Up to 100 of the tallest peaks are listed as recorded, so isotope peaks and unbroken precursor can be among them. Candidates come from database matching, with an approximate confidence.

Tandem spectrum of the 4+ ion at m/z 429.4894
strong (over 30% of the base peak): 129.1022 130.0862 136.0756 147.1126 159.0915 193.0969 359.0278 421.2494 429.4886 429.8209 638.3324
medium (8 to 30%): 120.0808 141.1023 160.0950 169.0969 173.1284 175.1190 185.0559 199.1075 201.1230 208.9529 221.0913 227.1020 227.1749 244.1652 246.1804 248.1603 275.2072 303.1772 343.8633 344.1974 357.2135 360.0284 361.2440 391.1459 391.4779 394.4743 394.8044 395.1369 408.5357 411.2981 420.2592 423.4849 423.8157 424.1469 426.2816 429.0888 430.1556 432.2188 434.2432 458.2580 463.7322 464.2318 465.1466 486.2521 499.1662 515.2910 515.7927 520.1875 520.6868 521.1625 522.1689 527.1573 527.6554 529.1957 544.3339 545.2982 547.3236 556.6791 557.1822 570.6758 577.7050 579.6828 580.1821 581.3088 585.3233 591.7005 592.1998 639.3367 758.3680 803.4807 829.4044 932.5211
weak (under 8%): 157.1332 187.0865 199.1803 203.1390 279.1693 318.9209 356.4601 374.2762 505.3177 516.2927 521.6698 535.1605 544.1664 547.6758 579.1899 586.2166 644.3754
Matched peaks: 147.1126 y(1) +K, 275.2072 y(2) +K, 374.2762 y(3) +V, 505.3177 y(4) +M, 803.4807 y(7) +GLQ, 932.5211 y(8) +E, 515.2910 y(9)++ +P, 343.8633 y(9)+++, 357.2135 b(3) +DLK, 486.2521 b(4) +E, 585.3233 b(5) +V, 129.1022 y(1)-H2O, 130.0862 y(1)-NH3, 201.1230 a(2), 458.2580 a(4), 429.4886 parent++++, 344.1974 y(9)+++ M+1, 515.7927 y(9)++ M+1, 516.2927 y(9)++ M+2
Candidate: DLKEVTPEGLQMVKK - 99%
Modified residues: none
Elemental formula: C75H131N19O24S
Calculated mass: 1713.9335 Da
Precursor error: -2.9 ppm
Explained intensity: 24%
Measured neutral mass: 1713.928 Da
Order not fixed by the main ion series: D1-K3, G9-Q11

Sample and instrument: Organisms in this study: Homo sapiens and Mus musculus. The proteins had been digested by trypsin. Recorded on Q Exactive.